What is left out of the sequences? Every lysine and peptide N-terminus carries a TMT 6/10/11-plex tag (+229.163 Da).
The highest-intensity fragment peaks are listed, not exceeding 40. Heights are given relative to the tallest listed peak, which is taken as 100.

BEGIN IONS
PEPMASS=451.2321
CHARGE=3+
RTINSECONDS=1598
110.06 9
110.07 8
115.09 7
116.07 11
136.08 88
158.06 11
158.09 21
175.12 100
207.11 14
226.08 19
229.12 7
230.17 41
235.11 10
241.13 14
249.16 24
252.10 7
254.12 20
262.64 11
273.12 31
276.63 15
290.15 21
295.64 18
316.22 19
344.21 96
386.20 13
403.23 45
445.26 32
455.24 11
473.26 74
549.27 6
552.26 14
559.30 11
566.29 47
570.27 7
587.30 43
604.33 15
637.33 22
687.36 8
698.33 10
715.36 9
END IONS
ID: NENQAYLDR (99%)
Theoretical neutral mass: 1350.6731 Da
Precursor mass error: +1.0 ppm
Intensity explained: 80%
Cleavages seen: 8 of 8
Observed mass: 1350.674 Da
Fragment assignments:
136.08	imm Y
158.09	y1-NH3
175.12	y1
207.11	internal AY-CO
229.12	internal LD
230.17	tag ion
235.11	internal AY
273.12	y2-NH3
290.15	y2
316.22	a1
344.21	b1
386.20	y3-NH3
403.23	y3
445.26	a2
455.24	b2-H2O
473.26	b2
549.27	y4-NH3
559.30	a3
566.29	y4
570.27	b3-NH3
587.30	b3
637.33	y5
687.36	a4
698.33	b4-NH3
715.36	b4

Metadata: Source organism: Lathyrus oleraceus subsp. oleraceus. Experimental condition: material: seed protein isolate. Proteolysis was carried out with trypsin. Spectra from Q Exactive, fragmentation method HCD.